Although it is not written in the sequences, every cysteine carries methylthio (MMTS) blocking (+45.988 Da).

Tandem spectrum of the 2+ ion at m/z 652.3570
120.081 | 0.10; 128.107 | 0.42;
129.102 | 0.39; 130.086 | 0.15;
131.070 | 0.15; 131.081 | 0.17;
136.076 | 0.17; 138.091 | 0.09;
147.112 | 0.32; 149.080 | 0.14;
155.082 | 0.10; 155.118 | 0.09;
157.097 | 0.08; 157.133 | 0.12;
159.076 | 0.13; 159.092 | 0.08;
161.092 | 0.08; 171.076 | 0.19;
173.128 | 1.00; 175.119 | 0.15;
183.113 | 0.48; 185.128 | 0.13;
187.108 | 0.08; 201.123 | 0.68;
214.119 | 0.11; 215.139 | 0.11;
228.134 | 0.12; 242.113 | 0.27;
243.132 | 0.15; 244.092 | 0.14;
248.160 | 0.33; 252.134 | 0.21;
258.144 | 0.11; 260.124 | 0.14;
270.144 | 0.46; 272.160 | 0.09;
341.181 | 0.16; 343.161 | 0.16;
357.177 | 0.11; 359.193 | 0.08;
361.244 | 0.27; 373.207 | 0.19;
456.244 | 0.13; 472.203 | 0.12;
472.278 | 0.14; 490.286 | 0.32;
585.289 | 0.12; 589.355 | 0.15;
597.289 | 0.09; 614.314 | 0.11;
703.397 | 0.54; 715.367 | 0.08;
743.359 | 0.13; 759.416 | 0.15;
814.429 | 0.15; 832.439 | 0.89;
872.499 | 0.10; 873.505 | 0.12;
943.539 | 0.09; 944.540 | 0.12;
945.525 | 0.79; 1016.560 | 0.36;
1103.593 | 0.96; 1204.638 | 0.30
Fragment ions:
y1 +K	147.112
y2 +T	248.160
y3 +I	361.244
y4 +E	490.286
y5 +V	589.355
y6 +N	703.397
y7 +E	832.439
y8 +L	945.525
y9 +A	1016.560
y10 +S	1103.593
y11 +T	1204.638
b2 +VT	201.123
b4 +SA	359.193
b5 +L	472.278
b7 +EN	715.367
b8 +V	814.429
y1-H2O	129.102
y1-NH3	130.086
b2-H2O	183.113
b3-H2O	270.144
b4-H2O	341.181
a2	173.128
internal-SA-CO	131.081
internal-AL-CO	157.133
internal-SA	159.076
internal-AL	185.128
internal-NV	214.119
internal-IT	215.139
internal-TSA-H2O	242.113
internal-LE	243.132
internal-EN	244.092
internal-TSA	260.124
internal-SAL	272.160
internal-ENV	343.161
internal-LEN	357.177
internal-TSAL	373.207
internal-LENV	456.244
internal-ENVE	472.203
Plausible peptides: {"VTSALENVEITK": "99%"}
Modified residues: none | Elemental formula: C56H98N14O21 | Mass error: -2.8 ppm | Matched intensity: 77% | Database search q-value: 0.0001 | Protein: PROP1-like PPR domain-containing protein (AXG93_2891s1210, A0A176WLQ6) | Species: Marchantia polymorpha | Measured neutral mass: 1302.699 Da

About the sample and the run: The biological material was derived from Marchantia polymorpha. Proteolysis: trypsin. The measurements used Orbitrap Exploris 480 as the mass spectrometer and HCD for fragmentation.